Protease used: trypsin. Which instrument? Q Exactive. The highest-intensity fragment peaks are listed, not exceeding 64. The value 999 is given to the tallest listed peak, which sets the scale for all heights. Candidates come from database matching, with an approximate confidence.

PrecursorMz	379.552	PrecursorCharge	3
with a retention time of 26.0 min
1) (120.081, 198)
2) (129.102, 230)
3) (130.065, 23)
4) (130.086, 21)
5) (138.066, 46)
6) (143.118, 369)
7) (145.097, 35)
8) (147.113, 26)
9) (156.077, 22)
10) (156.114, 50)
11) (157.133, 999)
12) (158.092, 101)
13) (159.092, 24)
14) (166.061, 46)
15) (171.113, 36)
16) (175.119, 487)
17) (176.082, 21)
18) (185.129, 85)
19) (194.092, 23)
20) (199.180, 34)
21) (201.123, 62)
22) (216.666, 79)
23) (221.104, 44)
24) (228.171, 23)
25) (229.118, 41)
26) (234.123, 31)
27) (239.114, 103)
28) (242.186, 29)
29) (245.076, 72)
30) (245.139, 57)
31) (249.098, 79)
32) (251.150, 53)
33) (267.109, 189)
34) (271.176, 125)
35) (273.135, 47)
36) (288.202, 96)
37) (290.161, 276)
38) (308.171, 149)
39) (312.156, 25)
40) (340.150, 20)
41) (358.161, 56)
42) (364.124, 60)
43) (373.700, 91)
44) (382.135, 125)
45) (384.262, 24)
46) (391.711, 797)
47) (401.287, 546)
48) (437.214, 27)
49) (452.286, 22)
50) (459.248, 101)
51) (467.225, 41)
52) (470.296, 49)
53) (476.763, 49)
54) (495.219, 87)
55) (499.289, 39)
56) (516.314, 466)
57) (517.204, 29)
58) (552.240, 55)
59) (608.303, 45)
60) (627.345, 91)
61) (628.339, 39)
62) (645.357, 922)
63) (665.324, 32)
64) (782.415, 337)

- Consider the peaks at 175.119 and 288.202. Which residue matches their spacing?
  Between the peaks lies a gap of 113.083, matching leucine or isoleucine (L/I), for which the residue mass is 113.084.

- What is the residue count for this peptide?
  10 residues in total.

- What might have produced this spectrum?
  * AIGIHEDILR (prob. 99%)

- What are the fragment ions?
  {"y1": 175.119, "y2": 288.202, "y3": 401.287, "y4": 516.314, "y5": 645.357, "y6": 782.415, "y6^2": 391.711, "y8^2": 476.763, "b2": 185.129, "y1-NH3": 158.092, "y2-NH3": 271.176, "y3-NH3": 384.262, "y4-NH3": 499.289, "y5-H2O": 627.345, "a2": 157.133, "IG-CO internal": 143.118, "IG internal": 171.113, "DI-CO internal": 201.123, "DI internal": 229.118, "HE-CO internal": 239.114, "ED internal": 245.076, "HE-H2O internal": 249.098, "IH internal": 251.150, "HE internal": 267.109, "GIH internal": 308.171, "EDI-H2O internal": 340.150, "EDI internal": 358.161, "HED-H2O internal": 364.124, "HED internal": 382.135, "GIHE internal": 437.214, "IHED internal": 495.219}

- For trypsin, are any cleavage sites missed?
  None present.

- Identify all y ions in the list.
  y1, y2, y3, y4, y5, y6 and y8.